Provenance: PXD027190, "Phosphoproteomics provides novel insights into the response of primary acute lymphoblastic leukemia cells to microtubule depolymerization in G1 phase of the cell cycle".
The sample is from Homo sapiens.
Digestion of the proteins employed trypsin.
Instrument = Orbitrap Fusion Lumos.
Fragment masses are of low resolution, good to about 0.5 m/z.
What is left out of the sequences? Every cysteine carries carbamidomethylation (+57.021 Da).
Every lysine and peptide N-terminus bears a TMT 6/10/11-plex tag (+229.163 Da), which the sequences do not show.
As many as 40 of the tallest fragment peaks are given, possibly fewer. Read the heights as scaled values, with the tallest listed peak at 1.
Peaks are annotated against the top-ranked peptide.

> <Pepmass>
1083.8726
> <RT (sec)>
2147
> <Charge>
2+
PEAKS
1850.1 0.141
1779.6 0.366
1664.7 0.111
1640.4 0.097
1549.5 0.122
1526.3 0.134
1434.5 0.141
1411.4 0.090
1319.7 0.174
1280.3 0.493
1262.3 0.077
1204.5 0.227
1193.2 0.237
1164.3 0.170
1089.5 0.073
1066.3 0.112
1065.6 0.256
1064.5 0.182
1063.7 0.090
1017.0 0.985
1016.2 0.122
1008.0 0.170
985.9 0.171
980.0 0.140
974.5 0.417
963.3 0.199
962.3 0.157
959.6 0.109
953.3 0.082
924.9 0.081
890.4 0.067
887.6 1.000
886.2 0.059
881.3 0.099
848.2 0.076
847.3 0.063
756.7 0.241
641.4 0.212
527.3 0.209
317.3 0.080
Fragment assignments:
- y7, 848.2
- y8, 963.3
- y10, 1193.2
- y11, 1280.3
- y12, 1411.4
- y13, 1526.3
- y14, 1640.4
- b1, 317.3
- b3, 527.3
- b4, 641.4
- b6, 887.6
- b7, 974.5
- b8, 1089.5
- b9, 1204.5
- b10, 1319.7
- b11, 1434.5
- b12, 1549.5
- b13, 1664.7
- b14, 1779.6
- y11-H2O, 1262.3
Proposed peptide: SPLNDMSDDDDDDDS[+79.9663]SD - 65% / SPLNDMSDDDDDDDSS[+79.9663]D - 30%
Protein: Pleckstrin homology domain-containing family F member 2 (PLEKHF2, Q9H8W4)
Protein positions: 233-249
Taxon: Homo sapiens